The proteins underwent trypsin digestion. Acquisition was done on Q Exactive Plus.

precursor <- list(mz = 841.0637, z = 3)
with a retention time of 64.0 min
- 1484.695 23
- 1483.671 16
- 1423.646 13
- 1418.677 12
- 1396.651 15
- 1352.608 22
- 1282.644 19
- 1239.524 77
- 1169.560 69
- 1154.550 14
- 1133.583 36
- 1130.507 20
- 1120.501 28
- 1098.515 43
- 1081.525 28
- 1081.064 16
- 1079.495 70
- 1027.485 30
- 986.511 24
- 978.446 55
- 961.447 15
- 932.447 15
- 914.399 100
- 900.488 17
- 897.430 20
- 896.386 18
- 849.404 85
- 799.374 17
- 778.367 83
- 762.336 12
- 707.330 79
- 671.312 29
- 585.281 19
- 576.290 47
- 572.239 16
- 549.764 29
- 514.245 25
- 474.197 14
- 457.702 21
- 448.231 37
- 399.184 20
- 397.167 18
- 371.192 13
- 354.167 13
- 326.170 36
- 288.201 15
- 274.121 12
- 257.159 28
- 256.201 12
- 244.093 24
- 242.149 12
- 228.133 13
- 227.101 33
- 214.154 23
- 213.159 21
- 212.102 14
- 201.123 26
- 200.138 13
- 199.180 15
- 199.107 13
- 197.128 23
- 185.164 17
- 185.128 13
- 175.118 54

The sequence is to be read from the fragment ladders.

Precursor record: m/z 841.0637 | charge 3+ | neutral mass 2520.169 Da.

y fragments, read from the C-terminus, starting with one water and one proton (19.018):
y1 175.118: +156.100 = R
y2 288.201: +113.083 = L/I
y3 448.231: +160.030 = C(+57.02)
y4 576.290: +128.059 = Q
y5 707.330: +131.040 = M
y6 778.367: +71.037 = A
y7 849.404: +71.037 = A
y8 978.446: +129.042 = E
y9 1079.495: +101.049 = T
y10 1239.524: +160.029 = C(+57.02)
y11 1352.608: +113.084 = L/I
y12 1423.646: +71.038 = A
Difference between MH+ and the last y ion: 1097.53 = residues not identified by this step

Starting from a proton (1.007), the b series reads from the N-terminus:
b(n) 572.239: +571.232 = residues not identified by this step
b(n) 671.312: +99.073 = V
b(n) 799.374: +128.062 = tentatively Q, or A + G, order unknown
b(n) 914.399: +115.025 = D
b(n) 1027.485: +113.086 = L/I
b(n) 1098.515: +71.030 = A
b(n) 1169.560: +71.045 = A
b(n) 1282.644: +113.084 = L/I

The steps fix [571.232 Da]V[128.062 Da]DLAALC[+57.0215]TEAAMQC[+57.0215]LR, where a mass stands for residues that they leave open. Read L as L or I.

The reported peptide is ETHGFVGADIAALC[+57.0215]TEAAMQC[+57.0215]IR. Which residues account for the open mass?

571.232 Da is ETHGF, whose residues add up to 571.239.
128.062 Da is GA, whose residues add up to 128.059.
Calculated mass 2520.156 Da; observed 2520.169 Da.

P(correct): 0.99
Ion assignments:
  914.399 b9+
  849.404 y7+
  778.367 y6+
  707.330 y5+
  1239.524 y10+
  1079.495 y9+
  1169.560 b12+
  978.446 y8+
  175.118 y1+
  576.290 y4+
  1098.515 b11+
  448.231 y3+
  1027.485 b10+
  671.312 b6+
  549.764 b11++
  514.245 b10++
  244.093 GAD internal
  1352.608 y11+
  457.702 b9++
  585.281 b12++
  1282.644 b13+
  896.386 b9-H2O+
  799.374 b8+
  572.239 b5+
  288.201 y2+
  354.167 y5++
  371.192 ADIA internal
  185.128 IA internal
  228.133 VGA internal
  1423.646 y12+
  274.121 LC[+57.0215] internal